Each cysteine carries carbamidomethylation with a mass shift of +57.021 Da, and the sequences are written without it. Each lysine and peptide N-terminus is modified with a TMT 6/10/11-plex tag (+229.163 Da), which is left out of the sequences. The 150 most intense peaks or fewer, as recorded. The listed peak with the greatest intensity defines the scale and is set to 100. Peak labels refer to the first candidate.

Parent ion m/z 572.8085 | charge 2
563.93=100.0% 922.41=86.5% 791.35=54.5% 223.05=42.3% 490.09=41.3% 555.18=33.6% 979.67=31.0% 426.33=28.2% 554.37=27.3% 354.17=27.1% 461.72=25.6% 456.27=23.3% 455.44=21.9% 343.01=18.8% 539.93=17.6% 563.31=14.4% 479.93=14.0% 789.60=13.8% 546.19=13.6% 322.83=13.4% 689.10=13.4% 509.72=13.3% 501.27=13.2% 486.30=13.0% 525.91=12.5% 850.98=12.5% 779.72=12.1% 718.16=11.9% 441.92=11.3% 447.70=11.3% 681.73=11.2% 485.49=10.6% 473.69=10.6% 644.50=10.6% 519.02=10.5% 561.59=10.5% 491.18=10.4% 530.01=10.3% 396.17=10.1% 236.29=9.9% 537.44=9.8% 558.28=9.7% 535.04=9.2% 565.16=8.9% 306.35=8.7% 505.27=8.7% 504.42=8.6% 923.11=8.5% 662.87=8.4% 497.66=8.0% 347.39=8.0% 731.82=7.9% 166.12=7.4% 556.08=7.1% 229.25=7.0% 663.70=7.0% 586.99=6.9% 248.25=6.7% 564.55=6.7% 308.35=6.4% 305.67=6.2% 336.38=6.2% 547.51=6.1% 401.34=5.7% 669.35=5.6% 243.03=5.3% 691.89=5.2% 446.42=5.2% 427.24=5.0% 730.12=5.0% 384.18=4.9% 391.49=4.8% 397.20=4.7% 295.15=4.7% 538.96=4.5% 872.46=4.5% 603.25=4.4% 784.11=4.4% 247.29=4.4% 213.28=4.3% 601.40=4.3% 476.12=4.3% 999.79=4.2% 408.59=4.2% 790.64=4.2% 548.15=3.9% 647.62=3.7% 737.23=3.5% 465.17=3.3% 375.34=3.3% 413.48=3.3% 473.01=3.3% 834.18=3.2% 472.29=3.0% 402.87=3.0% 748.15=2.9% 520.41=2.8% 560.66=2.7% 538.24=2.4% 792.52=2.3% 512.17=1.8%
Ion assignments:
166.12 y(1) +F
223.05 y(2) +G
354.17 y(3) +M
501.27 y(4) +F
558.28 y(5) +G
689.10 y(6) +M
343.01 b(1) +L
456.27 b(2) +I
644.50 b(4) +MG
791.35 b(5) +F
922.41 b(6) +M
979.67 b(7) +G
563.93 prec-H2O++
792.52 b(5) isotope
Ranked matches: {"LIMGFMGF": "firm"}
Mods: only the fixed ones
Matched intensity: 36%
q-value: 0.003
Protein match: Phospholipid/glycerol acyltransferase domain-containing protein (PAPYR_6060, A0ABQ8UII0)

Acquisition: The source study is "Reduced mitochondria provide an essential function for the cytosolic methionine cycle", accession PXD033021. This sample is of Paratrimastix pyriformis origin. Recorded for this sample: material: cells; tmt channels: differential centrifugation subcellular fractions (LOPIT). Proteins were proteolysed with trypsin. Run on Orbitrap Fusion, fragmented with CID. Fragment tolerance: 0.5 m/z.